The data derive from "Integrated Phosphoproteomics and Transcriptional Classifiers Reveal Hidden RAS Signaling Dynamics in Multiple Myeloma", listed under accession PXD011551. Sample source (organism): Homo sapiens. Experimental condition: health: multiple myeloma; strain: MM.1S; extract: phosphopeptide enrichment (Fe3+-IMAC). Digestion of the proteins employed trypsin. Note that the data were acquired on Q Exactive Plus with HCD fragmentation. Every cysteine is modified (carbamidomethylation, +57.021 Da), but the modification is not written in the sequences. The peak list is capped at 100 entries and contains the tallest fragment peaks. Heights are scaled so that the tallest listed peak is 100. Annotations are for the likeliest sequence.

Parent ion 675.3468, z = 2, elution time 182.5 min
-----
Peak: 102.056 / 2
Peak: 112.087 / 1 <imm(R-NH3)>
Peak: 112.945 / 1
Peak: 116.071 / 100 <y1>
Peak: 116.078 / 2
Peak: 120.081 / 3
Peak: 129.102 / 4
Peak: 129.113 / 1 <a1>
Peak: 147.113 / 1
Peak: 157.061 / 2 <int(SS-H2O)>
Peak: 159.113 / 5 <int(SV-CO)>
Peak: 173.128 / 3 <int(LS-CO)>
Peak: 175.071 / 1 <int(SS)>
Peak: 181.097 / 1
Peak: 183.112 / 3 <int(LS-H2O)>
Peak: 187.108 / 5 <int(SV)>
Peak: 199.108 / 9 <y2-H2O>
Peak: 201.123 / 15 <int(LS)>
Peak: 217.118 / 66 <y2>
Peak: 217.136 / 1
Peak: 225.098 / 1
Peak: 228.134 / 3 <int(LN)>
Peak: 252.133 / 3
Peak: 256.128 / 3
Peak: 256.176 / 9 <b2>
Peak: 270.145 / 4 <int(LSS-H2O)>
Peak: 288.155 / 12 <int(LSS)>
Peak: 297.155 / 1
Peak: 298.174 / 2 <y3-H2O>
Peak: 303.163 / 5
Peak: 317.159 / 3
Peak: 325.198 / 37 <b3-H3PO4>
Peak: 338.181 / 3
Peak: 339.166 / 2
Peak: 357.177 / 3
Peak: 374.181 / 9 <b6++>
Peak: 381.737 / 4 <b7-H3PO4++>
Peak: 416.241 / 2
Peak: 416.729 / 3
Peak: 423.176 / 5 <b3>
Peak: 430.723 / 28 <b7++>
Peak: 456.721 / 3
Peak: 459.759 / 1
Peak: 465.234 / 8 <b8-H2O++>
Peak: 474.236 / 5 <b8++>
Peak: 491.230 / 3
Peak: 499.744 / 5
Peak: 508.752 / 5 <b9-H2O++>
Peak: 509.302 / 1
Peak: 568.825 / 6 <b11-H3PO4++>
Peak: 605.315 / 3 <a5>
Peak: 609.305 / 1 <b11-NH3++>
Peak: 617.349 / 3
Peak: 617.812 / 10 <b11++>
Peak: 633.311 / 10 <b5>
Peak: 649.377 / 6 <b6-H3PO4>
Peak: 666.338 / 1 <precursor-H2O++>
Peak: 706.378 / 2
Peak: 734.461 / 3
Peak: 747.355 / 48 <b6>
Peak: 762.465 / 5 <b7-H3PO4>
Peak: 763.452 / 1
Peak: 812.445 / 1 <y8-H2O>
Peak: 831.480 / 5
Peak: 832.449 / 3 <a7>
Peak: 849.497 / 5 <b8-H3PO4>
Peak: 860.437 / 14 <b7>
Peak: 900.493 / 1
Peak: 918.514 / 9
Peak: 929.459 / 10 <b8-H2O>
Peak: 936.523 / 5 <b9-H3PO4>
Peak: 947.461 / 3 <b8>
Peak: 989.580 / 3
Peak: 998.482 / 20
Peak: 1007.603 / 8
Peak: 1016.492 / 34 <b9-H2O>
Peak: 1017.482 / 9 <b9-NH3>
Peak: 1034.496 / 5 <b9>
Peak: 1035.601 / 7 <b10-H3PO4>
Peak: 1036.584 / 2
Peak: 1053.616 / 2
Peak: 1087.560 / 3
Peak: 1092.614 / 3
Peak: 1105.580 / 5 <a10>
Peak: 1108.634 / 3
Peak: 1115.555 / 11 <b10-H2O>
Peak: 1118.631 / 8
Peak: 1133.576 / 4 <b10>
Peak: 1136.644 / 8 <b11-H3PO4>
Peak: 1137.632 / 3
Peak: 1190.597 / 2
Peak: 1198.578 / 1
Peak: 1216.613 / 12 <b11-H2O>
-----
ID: RVS[Phospho]PLNLSSVTP
Match probability: 0.99
Mods: phosphorylation on S3 | Calculated mass: 1348.6752 Da | Share of listed intensity explained: 80% | Cleavages seen: 9 of 11 | From protein: Cell division cycle protein 23 homolog (CDC23, Q9UJX2) | Taxon: Homo sapiens | Stretches of unproven order: R1-V2, P4-L5